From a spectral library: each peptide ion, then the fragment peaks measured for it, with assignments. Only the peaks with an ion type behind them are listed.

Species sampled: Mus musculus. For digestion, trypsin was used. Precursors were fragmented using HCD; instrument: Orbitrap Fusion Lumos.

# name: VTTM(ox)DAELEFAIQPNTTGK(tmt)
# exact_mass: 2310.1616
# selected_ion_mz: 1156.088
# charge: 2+
mz | rel. int. | annotation
1547.866 | 2 | y12+
1434.780 | 4 | y11+
1305.738 | 7 | y10+
1158.668 | 9 | y9+
1087.631 | 10 | y8+
974.548 | 14 | y7+
957.521 | 22 | y7-NH3+
956.536 | 10 | y7-H2O+
846.489 | 100 | y6+
829.463 | 4 | y6-NH3+
828.478 | 5 | y6-H2O+
764.314 | 3 | b7+
749.436 | 7 | y5+
746.303 | 2 | b7-H2O+
732.409 | 2 | y5-NH3+
635.393 | 11 | y4+
635.271 | 2 | b6+
617.261 | 2 | b6-H2O+
564.235 | 2 | b5+
546.224 | 2 | b5-H2O+
534.346 | 12 | y3+
465.166 | 4 | internal TTM(ox)D
463.150 | 4 | internal M(ox)DAE
461.240 | 2 | internal LEFA
435.155 | 4 | internal TM(ox)DA
433.298 | 15 | y2+
431.196 | 2 | b4-H2O+
429.199 | 1 | internal DAEL
376.276 | 7 | y1+
364.118 | 9 | internal TM(ox)D
348.156 | 2 | internal EFA
346.107 | 2 | internal TM(ox)D-H2O
334.107 | 5 | internal M(ox)DA
316.114 | 2 | internal DAE
284.161 | 3 | b3-H2O+
263.070 | 6 | internal M(ox)D
249.090 | 3 | internal TM(ox)
243.134 | 2 | internal EL
231.080 | 1 | internal TM(ox)-H2O
230.170 | 9 | intact tag
Probability correct: 0.99

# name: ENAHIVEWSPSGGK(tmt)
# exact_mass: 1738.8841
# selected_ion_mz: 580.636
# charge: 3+
mz | rel. int. | annotation
1066.493 | 5 | b9+
1048.484 | 3 | b9-H2O+
979.462 | 3 | b8+
951.467 | 2 | a8+
793.384 | 24 | b7+
775.372 | 7 | b7-H2O+
765.388 | 3 | a7+
761.435 | 6 | y6+
674.403 | 56 | y5+
664.341 | 21 | b6+
656.393 | 7 | y5-H2O+
646.331 | 10 | b6-H2O+
636.346 | 3 | y10-NH3++
577.351 | 100 | y4+
565.273 | 32 | b5+
559.340 | 7 | y4-H2O+
547.262 | 10 | b5-H2O+
537.278 | 13 | a5+
490.319 | 66 | y3+
479.262 | 3 | internal HIVE
452.189 | 41 | b4+
434.178 | 19 | b4-H2O+
433.297 | 24 | y2+
424.194 | 13 | a4+
376.276 | 35 | y1+
337.706 | 21 | y5++
322.188 | 3 | internal AHI
251.150 | 3 | internal HI
244.093 | 3 | b2+
230.170 | 19 | intact tag
223.155 | 3 | internal HI-CO
185.092 | 9 | internal SP
159.092 | 20 | imm. W
157.097 | 13 | internal SP-CO
Probability correct: 0.99

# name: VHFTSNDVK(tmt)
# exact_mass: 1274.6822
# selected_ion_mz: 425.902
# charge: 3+
mz | rel. int. | annotation
801.351 | 3 | b7+
686.324 | 2 | b6+
668.314 | 1 | b6-H2O+
590.370 | 4 | y3+
572.282 | 1 | b5+
554.271 | 4 | b5-H2O+
485.250 | 4 | b4+
475.344 | 13 | y2+
467.240 | 2 | b4-H2O+
418.157 | 1 | internal TSND
386.182 | 2 | internal HFT
384.203 | 21 | b3+
376.276 | 100 | y1+
368.172 | 1 | internal HFT-H2O
366.192 | 2 | b3-H2O+
359.249 | 3 | y1-NH3+
317.109 | 1 | internal SND
285.135 | 9 | internal HF
257.140 | 3 | internal HF-CO
249.123 | 2 | internal FT
237.134 | 37 | b2+
230.170 | 10 | intact tag
221.128 | 2 | internal FT-CO
209.140 | 6 | a2+
202.082 | 1 | internal SN
184.072 | 1 | internal SN-H2O
120.081 | 4 | imm. F
Probability correct: 0.99

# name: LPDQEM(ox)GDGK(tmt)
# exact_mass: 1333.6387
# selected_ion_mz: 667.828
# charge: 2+
mz | rel. int. | annotation
1157.563 | 6 | y9-CH4SO+
1124.509 | 15 | y8+
1060.510 | 40 | y8-CH4SO+
1009.484 | 3 | y7+
992.456 | 6 | y7-NH3+
945.483 | 13 | y7-CH4SO+
881.423 | 18 | y6+
863.410 | 4 | y6-H2O+
817.425 | 47 | y6-CH4SO+
752.381 | 24 | y5+
688.382 | 77 | y5-CH4SO+
635.828 | 11 | precursor-CH4SO++
617.224 | 4 | internal PDQEM(ox)
611.284 | 27 | y9++
605.346 | 90 | y4+
602.772 | 6 | y9-NH3++
587.335 | 4 | y4-H2O+
583.273 | 7 | b5+
579.285 | 22 | y9-CH4SO++
555.276 | 5 | a5+
548.324 | 26 | y3+
496.240 | 9 | y7-H2O++
470.188 | 20 | internal PDQE
454.229 | 11 | b4+
433.297 | 100 | y2+
376.275 | 13 | y1+
373.135 | 5 | internal DQE
341.145 | 42 | internal PDQ
326.171 | 10 | b3+
308.160 | 7 | b3-H2O+
258.108 | 6 | internal QE
244.093 | 10 | internal DQ
230.170 | 17 | intact tag
230.113 | 10 | internal QE-CO
213.087 | 31 | internal PD
211.144 | 10 | b2+
185.092 | 4 | internal PD-CO
183.149 | 14 | a2+
Probability correct: 0.99

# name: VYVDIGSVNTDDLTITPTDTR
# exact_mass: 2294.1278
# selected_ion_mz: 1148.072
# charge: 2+
mz | rel. int. | annotation
1705.814 | 3 | y16+
1544.755 | 3 | y14-NH3+
1462.698 | 4 | y13+
1446.681 | 6 | y13-NH3+ M+1
1445.676 | 4 | y13-NH3+
1348.659 | 4 | y12+
1249.614 | 5 | y11+ M+2
1248.612 | 5 | y11+ M+1
1247.606 | 4 | y11+
1133.583 | 15 | y10+ M+1
1132.581 | 11 | y10+
1017.553 | 13 | y9+
904.472 | 11 | y8+
803.424 | 7 | y7+
690.340 | 25 | y6+
589.293 | 33 | y5+
572.268 | 9 | y5-NH3+
477.234 | 11 | b4+
446.151 | 3 | internal NTDD
385.208 | 3 | internal VDIG
378.166 | 22 | internal YVD
362.207 | 5 | b3+
328.187 | 10 | internal VDI
286.139 | 6 | internal DIG
276.167 | 100 | y2+
263.139 | 44 | b2+
259.140 | 6 | y2-NH3+
235.144 | 56 | a2+
229.118 | 7 | internal DI
216.098 | 4 | internal NT
215.103 | 4 | internal VD
201.123 | 12 | internal DI-CO
175.119 | 13 | y1+
171.112 | 3 | internal IG
158.092 | 3 | y1-NH3+
136.076 | 39 | imm. Y
Probability correct: 0.99

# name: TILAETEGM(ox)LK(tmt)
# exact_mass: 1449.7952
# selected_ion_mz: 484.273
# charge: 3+
mz | rel. int. | annotation
1059.586 | 2 | y8-CH4SO+
988.550 | 3 | y7-CH4SO+
923.506 | 3 | y6+
859.508 | 10 | y6-CH4SO+
822.458 | 4 | y5+
758.461 | 12 | y5-CH4SO+
693.417 | 13 | y4+
636.395 | 4 | y3+
629.418 | 36 | y4-CH4SO+
572.397 | 9 | y3-CH4SO+
489.360 | 60 | y2+
415.219 | 3 | internal LAET
399.260 | 2 | b4+
376.276 | 77 | y1+
328.223 | 5 | b3+
314.171 | 5 | internal LAE
302.135 | 4 | internal AET
288.119 | 4 | internal TEG
284.124 | 6 | internal AET-H2O
270.109 | 3 | internal TEG-H2O
231.098 | 7 | internal ET
230.170 | 14 | intact tag
215.139 | 24 | b2+
213.087 | 8 | internal ET-H2O
205.064 | 3 | internal GM(ox)
203.103 | 5 | internal ET-CO
201.087 | 8 | internal AE
197.128 | 2 | b2-H2O+
187.144 | 100 | a2+
187.071 | 2 | internal EG
185.128 | 13 | internal LA
173.092 | 4 | internal AE-CO
157.134 | 11 | internal LA-CO
Probability correct: 0.99